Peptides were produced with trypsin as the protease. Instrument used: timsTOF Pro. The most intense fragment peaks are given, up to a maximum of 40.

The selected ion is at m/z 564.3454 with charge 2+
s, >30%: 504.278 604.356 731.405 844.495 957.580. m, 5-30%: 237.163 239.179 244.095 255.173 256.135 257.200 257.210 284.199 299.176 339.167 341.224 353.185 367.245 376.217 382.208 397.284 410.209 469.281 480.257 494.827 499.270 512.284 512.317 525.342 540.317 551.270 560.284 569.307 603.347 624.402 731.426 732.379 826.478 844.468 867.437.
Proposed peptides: {"(cam)-LLLQVQAASK": "likely"}
Fragment assignments: 376.217 is y4, 504.278 is y5, 603.347 is y6, 731.405 is y7, 844.495 is y8, 957.580 is y9, 284.199 is b2, 397.284 is b3, 525.342 is b4, 624.402 is b5, 826.478 is y8-H2O, 469.281 is int(LQVQ)